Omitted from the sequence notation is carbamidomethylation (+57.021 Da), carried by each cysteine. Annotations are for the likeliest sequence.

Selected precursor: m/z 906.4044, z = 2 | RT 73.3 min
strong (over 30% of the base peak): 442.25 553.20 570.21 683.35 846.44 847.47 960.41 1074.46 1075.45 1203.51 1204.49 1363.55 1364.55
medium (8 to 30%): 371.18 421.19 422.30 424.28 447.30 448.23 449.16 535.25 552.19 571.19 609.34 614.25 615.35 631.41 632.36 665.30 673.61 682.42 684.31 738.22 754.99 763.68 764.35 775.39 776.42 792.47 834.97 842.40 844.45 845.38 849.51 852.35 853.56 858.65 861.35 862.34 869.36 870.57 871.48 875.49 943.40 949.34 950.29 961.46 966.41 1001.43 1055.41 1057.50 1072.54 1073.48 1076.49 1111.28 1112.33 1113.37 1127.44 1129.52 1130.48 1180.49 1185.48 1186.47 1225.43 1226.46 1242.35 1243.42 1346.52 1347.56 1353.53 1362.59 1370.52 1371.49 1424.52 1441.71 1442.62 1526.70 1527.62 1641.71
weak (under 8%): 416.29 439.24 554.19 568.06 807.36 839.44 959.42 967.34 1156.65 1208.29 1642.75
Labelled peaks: 371.18 y(3) +TDK[Label:13C(6)15N(2)], 442.25 y(4) +A, 570.21 y(5) +Q, 683.35 y(6) +I, 846.44 y(7) +Y, 960.41 y(8) +N, 1074.46 y(9) +N, 1203.51 y(10) +E, 1363.55 y(11) +C, 682.42 y(11)^2+, 1526.70 y(12) +Y, 1641.71 y(13) +D, 449.16 b(4), 738.22 b(6) +CE, 852.35 b(7) +N, 966.41 b(8) +N, 1129.52 b(9) +Y, 1370.52 b(11) +IQ, 1441.71 b(12) +A, 553.20 y(5)-NH3, 665.30 y(6)-H2O, 943.40 y(8)-NH3, 1057.50 y(9)-NH3, 1185.48 y(10)-H2O, 1346.52 y(11)-NH3, 949.34 b(8)-NH3, 1111.28 b(9)-H2O, 1112.33 b(9)-NH3, 1225.43 b(10)-NH3, 1353.53 b(11)-NH3, 1424.52 b(12)-NH3, 421.19 a(4), 554.19 y(5)-NH3 isotope, 571.19 y(5) isotope, 684.31 y(6) isotope, 847.47 y(7) isotope, 950.29 b(8)-NH3 isotope, 961.46 y(8) isotope, 1075.45 y(9) isotope, 1113.37 b(9)-NH3 isotope, 1130.48 b(9) isotope, 1204.49 y(10) isotope, 1226.46 b(10)-NH3 isotope, 1347.56 y(11)-NH3 isotope, 1364.55 y(11) isotope, 1442.62 b(12) isotope, 1527.62 y(12) isotope, 1642.75 y(13) isotope
First choice: VADYCENNYIQATDK[Label:13C(6)15N(2)], secure
Modified residues: a heavy SILAC label on K15
Molecular formula: C70[13C]6H114N18[15N]2O29S
Calculated mass: 1810.7923 Da
Matched intensity: 69%
Cleavages seen: 11 of 14
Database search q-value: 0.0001
Protein's organism: Homo sapiens
Neutral mass: 1810.794 Da
Stretches of unproven order: V1-A2, T13-K15

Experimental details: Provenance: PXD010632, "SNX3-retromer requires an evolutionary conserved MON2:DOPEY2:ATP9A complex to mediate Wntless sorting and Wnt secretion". Source species: Homo sapiens. Sample details: strain: RPE-1; material: cell lysate; extract: GFP nanotrap immunoprecipitation; silac channels: GFP (light), GFP-SNX3 (medium), GFP-SNX12 (heavy). enzyme=trypsin. Instrument and fragmentation method: LTQ Orbitrap Velos, CID. Low-resolution MS/MS; allow 0.5 m/z on fragment masses.